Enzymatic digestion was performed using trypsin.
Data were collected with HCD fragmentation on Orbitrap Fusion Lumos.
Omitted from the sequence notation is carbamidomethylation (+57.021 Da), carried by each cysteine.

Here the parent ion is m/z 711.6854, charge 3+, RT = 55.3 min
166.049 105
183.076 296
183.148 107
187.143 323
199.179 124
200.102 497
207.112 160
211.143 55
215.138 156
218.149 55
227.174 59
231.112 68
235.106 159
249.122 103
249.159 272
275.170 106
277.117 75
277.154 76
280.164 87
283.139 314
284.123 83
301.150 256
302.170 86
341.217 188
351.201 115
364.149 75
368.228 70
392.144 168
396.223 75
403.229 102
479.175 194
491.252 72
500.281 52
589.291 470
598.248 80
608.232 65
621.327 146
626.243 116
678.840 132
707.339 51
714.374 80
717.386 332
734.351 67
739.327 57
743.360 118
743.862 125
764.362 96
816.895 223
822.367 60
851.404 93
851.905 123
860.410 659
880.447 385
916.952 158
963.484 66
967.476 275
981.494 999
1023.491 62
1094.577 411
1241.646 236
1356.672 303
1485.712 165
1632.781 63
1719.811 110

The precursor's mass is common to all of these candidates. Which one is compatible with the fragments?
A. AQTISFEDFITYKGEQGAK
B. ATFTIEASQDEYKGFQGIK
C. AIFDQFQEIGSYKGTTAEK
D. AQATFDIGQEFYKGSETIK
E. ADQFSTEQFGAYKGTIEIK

The peptide is AQTISFEDFITYKGEQGAK (A). Count of matched b and y ions: 23 for A, 0 for B, 0 for C, 2 for D and 0 for E.

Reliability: 0.99
Fragment annotation: b2-NH3 (183.076), internal-TI-CO (187.143), b2 (200.102), internal-SF-CO (207.112), internal-TI (215.138), y2 (218.149), internal-SF (235.106), internal-FE-CO (249.122), y3 (275.170), internal-FE (277.117), b3-H2O (283.139), b3-NH3 (284.123), b3 (301.150), internal-TIS (302.170), internal-SFE (364.149), internal-FED (392.144), b4-H2O (396.223), y4 (403.229), internal-SFED (479.175), y9^2 (491.252), y6 (589.291), y11^2 (621.327), y12^2 (678.840), y7 (717.386), y13-H2O^2 (734.351), y13^2 (743.360), y13^2+i (743.862), b13-NH3^2 (764.362), y14^2 (816.895), y15-H2O^2 (851.404), y15-NH3^2 (851.905), y15^2 (860.410), y8 (880.447), y16^2 (916.952), y9-H2O (963.484), y17^2 (967.476), y9 (981.494), y10 (1094.577), y11 (1241.646), y12 (1356.672), y13 (1485.712), y14 (1632.781), y15 (1719.811)